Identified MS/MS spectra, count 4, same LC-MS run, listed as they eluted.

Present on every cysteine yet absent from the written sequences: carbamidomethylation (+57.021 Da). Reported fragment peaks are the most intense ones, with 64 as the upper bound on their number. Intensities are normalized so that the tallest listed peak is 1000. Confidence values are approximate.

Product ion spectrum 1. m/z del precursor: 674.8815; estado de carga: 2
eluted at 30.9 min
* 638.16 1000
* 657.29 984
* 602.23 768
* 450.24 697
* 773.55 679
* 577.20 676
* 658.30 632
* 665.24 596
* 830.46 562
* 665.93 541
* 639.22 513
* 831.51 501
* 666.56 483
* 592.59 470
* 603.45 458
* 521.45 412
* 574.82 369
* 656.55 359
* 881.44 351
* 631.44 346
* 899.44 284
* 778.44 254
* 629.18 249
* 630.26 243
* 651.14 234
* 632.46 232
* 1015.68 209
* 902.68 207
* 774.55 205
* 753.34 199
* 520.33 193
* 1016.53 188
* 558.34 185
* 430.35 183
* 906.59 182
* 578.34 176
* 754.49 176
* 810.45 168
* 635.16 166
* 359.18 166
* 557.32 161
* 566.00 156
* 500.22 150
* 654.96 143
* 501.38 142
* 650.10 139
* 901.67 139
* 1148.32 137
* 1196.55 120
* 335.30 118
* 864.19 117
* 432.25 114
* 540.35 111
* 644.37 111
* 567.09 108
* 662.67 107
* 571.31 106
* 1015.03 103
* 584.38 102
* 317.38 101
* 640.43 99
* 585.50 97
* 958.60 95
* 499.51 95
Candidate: TVNQQSVAAPTVK(+6)
Confidence in the match: 0.99
Monoisotopic mass: 1347.7454 Da
Intensity explained: 20%
Bonds covered: 6 of 12
Order not shown by the fragments: T1-V2, N3-Q4, S6-A8, P10-V12
Ion assignments: 450.24 (y4), 665.93 (precursor-H2O 2+), 521.45 (y5), 574.82 (y11 2+), 881.44 (b9-H2O), 899.44 (b9), 778.44 (y8), 906.59 (y9), 810.45 (b8-H2O), 1196.55 (b12), 432.25 (y4-H2O), 571.31 (b5)

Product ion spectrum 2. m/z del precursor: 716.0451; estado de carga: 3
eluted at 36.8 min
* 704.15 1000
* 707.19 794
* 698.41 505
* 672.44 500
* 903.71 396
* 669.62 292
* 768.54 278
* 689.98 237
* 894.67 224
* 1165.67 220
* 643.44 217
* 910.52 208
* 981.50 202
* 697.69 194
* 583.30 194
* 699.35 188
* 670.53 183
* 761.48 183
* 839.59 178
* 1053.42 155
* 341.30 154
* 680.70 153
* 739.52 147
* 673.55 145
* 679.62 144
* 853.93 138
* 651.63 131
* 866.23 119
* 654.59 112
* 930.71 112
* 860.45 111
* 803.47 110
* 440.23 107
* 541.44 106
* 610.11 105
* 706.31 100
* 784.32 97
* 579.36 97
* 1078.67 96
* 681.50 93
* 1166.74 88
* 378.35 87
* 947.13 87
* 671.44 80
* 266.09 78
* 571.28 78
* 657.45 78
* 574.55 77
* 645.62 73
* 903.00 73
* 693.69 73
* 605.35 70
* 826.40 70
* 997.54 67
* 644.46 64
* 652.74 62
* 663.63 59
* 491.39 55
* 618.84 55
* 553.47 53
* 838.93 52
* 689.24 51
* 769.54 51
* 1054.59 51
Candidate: TGQEYK(+6)PGNPSAAAVQTVSTK(+6)
Confidence in the match: 0.99
Monoisotopic mass: 2145.1105 Da
Intensity explained: 38%
Bonds covered: 15 of 20
Order not shown by the fragments: T1-G2, K6-N9, S11-A12
Ion assignments: 903.71 (b18 2+), 768.54 (y7), 689.98 (b14 2+), 894.67 (b18-H2O 2+), 1165.67 (b11 or y12), 910.52 (y9), 981.50 (b9), 583.30 (y12 2+ or b11 2+), 839.59 (y8), 341.30 (y3), 739.52 (b15 2+), 853.93 (b17 2+), 866.23 (y17 2+), 654.59 (b13 2+), 930.71 (y18 2+), 803.47 (b16 2+), 440.23 (y4), 541.44 (y5), 610.11 (b12-H2O 2+), 579.36 (b5), 1078.67 (b10), 947.13 (b19 2+), 645.62 (b13-H2O 2+), 997.54 (b20 2+), 663.63 (y19 3+), 618.84 (b12 2+), 769.54 (y7 iso1)

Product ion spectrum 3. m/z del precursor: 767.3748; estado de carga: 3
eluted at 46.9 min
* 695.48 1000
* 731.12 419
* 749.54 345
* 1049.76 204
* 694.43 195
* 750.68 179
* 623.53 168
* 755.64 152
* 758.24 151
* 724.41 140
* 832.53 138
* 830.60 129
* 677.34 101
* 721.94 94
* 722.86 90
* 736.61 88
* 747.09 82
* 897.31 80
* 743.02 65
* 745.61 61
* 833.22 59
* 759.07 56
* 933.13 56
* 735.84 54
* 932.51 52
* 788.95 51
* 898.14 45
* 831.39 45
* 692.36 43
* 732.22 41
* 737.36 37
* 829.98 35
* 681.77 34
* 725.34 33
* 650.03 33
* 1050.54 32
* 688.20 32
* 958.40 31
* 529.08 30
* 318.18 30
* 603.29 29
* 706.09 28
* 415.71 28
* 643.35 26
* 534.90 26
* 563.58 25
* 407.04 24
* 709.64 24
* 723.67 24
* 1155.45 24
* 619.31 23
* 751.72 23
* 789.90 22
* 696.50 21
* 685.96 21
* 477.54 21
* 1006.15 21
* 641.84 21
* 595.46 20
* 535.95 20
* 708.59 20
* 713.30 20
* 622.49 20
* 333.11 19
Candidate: TTSFAESCK(+6)PVQQPSAFGSMK(+6)
Confidence in the match: 0.98
Monoisotopic mass: 2299.1016 Da
Intensity explained: 19%
Bonds covered: 9 of 20
Order not shown by the fragments: C8-K9, P10-Q12, P14-K21
Ion assignments: 1049.76 (y19 2+), 724.41 (b7), 832.53 (y15 2+), 830.60 (y8), 897.31 (y16 2+), 735.84 (b13 2+), 932.51 (y17 2+), 788.95 (y14 2+), 725.34 (b7 iso1), 958.40 (y9), 619.31 (b6-H2O), 1006.15 (y18 2+), 641.84 (y12 2+)

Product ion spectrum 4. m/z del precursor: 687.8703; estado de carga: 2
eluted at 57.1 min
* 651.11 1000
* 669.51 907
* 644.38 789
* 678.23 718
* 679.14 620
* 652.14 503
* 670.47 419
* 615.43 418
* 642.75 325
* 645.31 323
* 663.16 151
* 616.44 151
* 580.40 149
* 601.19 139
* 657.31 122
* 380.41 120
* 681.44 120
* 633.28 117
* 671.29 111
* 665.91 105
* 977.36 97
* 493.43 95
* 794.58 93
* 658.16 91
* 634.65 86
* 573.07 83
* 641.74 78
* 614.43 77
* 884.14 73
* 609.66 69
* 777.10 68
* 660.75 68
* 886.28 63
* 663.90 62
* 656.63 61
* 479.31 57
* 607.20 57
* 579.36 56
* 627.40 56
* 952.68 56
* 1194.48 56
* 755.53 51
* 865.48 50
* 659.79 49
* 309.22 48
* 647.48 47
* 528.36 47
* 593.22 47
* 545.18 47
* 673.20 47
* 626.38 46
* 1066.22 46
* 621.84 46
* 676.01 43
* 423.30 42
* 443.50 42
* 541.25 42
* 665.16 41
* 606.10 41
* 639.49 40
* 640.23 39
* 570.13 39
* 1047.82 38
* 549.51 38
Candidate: STAYSALTSIAQR(+6)
Confidence in the match: 0.99
Monoisotopic mass: 1373.7246 Da
Intensity explained: 15%
Bonds covered: 8 of 12
Order not shown by the fragments: T2-Y4, S5-A6, Q12-R13
Ion assignments: 644.38 (y12 2+), 580.40 (y5), 380.41 (y3), 681.44 (y6), 493.43 (y4), 794.58 (y7), 952.68 (y9), 309.22 (y2), 423.30 (b4)

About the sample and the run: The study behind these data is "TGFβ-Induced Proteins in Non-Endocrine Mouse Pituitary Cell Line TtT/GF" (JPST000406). Source species: Mus musculus. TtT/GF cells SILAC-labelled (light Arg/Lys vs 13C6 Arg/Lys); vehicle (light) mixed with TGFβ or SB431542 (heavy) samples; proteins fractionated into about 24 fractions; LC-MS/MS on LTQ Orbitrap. Conditions of this sample: strain: TtT/GF; material: cultured cells; silac mix: vehicle (light) and SB431542 TGFβ receptor I inhibitor (heavy); fraction: fraction 20. Peptides were generated by digestion with trypsin. The experiment used LTQ Orbitrap as its mass spectrometer. Fragment tolerance: 0.5 m/z.